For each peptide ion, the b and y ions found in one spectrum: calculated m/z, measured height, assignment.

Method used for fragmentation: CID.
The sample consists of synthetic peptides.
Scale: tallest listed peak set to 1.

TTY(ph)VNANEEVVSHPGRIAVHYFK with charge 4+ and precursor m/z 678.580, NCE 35
(203.103, 0.010) (b2)
(294.181, 0.020) (y2)
(442.247, 0.010) (y11^3)
(446.132, 0.060) (b3)
(457.245, 0.030) (y3)
(471.258, 0.030) (y12^3)
(504.281, 0.070) (y13^3)
(517.301, 0.030) (y8^2)
(537.304, 0.110) (y14^3)
(545.201, 0.120) (b4)
(545.811, 0.030) (y9^2)
(580.318, 0.080) (y15^3)
(594.303, 0.280) (y4)
(612.276, 0.070) (b16^3)
(623.332, 0.050) (y16^3)
(649.970, 0.120) (b17^3)
(659.244, 0.210) (b5)
(661.346, 0.170) (y17^3)
(662.867, 0.740) (y11^2)
(685.025, 0.020) (y18^3)
(693.372, 0.010) (y5)
(706.383, 0.480) (y12^2)
(723.040, 0.280) (y19^3)
(730.281, 0.070) (b6)
(752.358, 0.040) (b20^3)
(755.917, 1.000) (y13^2)
(762.822, 0.010) (b13^2)
(764.409, 0.020) (y6)
(805.452, 0.390) (y14^2)
(806.713, 0.280) (b21^3)
(811.348, 0.020) (b14^2)
(837.072, 0.870) (y21^3)
(844.324, 0.050) (b7)
(855.736, 0.120) (b22^3)
(869.973, 0.130) (y15^2)
(870.755, 0.250) (y22^3)
(877.493, 0.010) (y7)
(917.910, 0.040) (b16^2)
(934.494, 0.140) (y16^2)
(973.366, 0.040) (b8)
(974.452, 0.030) (b17^2)
(991.516, 0.080) (y17^2)
(1027.034, 0.050) (y18^2)
(1084.056, 0.060) (y19^2)
(1102.409, 0.070) (b9)
(1201.477, 0.020) (b10)

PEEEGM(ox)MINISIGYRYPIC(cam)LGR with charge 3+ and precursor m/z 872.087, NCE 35
(356.145, 0.114) (b3)
(439.731, 0.045) (y7^2)
(485.188, 0.136) (b4)
(517.782, 0.045) (y8^2)
(542.209, 0.045) (b5)
(599.313, 0.091) (y9^2)
(618.339, 0.023) (y5)
(627.824, 0.114) (y10^2)
(684.366, 0.159) (y11^2)
(689.245, 0.068) (b6)
(715.392, 0.159) (y6)
(727.882, 0.545) (y12^2)
(784.424, 0.227) (y13^2)
(820.285, 0.182) (b7)
(841.446, 1.000) (y14^2)
(878.455, 0.045) (y7)
(897.988, 0.364) (y15^2)
(933.369, 0.091) (b8)
(950.434, 0.068) (b16^2)
(963.508, 0.568) (y16^2)
(998.961, 0.045) (b17^2)
(1034.556, 0.364) (y8)
(1037.026, 0.250) (y17^2)
(1047.412, 0.045) (b9)
(1055.503, 0.045) (b18^2)
(1065.536, 0.955) (y18^2)
(1130.058, 0.227) (y19^2)
(1135.518, 0.068) (b19^2)
(1160.496, 0.136) (b10)
(1194.579, 1.000) (y20^2)
(1197.620, 0.045) (y9)
(1220.571, 0.227) (b21^2)
(1247.528, 0.023) (b11)
(1259.100, 0.114) (y21^2)
(1360.612, 0.045) (b12)

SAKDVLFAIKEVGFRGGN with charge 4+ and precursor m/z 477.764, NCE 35
(247.104, 0.010) (y3)
(251.137, 0.020) (b5^2)
(275.640, 0.020) (y5^2)
(304.151, 0.070) (y6^2)
(307.679, 0.160) (b6^2)
(353.685, 0.010) (y7^2)
(358.550, 0.020) (b10^3)
(359.533, 0.030) (y10^3)
(381.213, 0.200) (b7^2)
(383.212, 0.130) (y11^3)
(403.205, 0.080) (y4)
(416.732, 0.110) (b8^2)
(432.235, 1.000) (y12^3)
(434.587, 0.020) (b12^3)
(453.594, 0.060) (b13^3)
(482.254, 0.020) (y9^2)
(501.267, 0.210) (b5)
(502.617, 0.040) (b14^3)
(537.321, 0.050) (b10^2)
(538.796, 0.450) (y10^2)
(550.273, 0.070) (y5)
(554.651, 0.170) (b15^3)
(574.315, 0.700) (y11^2)
(583.993, 0.050) (y16^3)
(592.665, 0.100) (b17^3)
(601.843, 0.080) (b11^2)
(607.295, 0.090) (y6)
(614.351, 0.410) (b6)
(647.849, 0.690) (y12^2)
(651.377, 0.080) (b12^2)
(679.888, 0.040) (b13^2)
(761.419, 0.050) (b7)
(832.456, 0.010) (b8)

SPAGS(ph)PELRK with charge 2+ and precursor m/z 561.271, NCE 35
(185.092, 0.020) (b2)
(256.129, 0.060) (b3)
(303.214, 0.070) (y2)
(313.151, 0.030) (b4)
(321.700, 0.030) (y5^2)
(405.199, 0.030) (y6^2)
(416.298, 0.150) (y3)
(433.710, 0.130) (y7^2)
(469.229, 1.000) (y8^2)
(480.149, 0.120) (b5)
(488.218, 0.100) (b9^2)
(517.755, 0.150) (y9^2)
(545.341, 0.040) (y4)
(642.393, 0.410) (y5)
(706.244, 0.060) (b7)
(809.392, 0.050) (y6)
(819.328, 0.020) (b8)
(866.413, 0.210) (y7)
(937.450, 0.050) (y8)
(975.430, 0.050) (b9)

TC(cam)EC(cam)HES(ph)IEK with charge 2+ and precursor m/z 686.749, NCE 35
(262.086, 0.640) (b2)
(276.155, 0.370) (y2)
(343.144, 0.020) (y5^2)
(389.239, 0.460) (y3)
(391.128, 0.410) (b3)
(409.134, 0.050) (b6^2)
(411.673, 0.050) (y6^2)
(491.689, 0.070) (y7^2)
(492.633, 0.030) (b7^2)
(549.175, 0.040) (b8^2)
(551.159, 0.260) (b4)
(556.238, 0.700) (y4)
(613.696, 0.170) (b9^2)
(636.225, 0.480) (y9^2)
(817.260, 1.000) (b6)
(822.339, 0.380) (y6)
(982.370, 0.270) (y7)
(984.259, 0.060) (b7)
(1097.343, 0.160) (b8)
(1111.413, 0.490) (y8)
(1226.385, 0.700) (b9)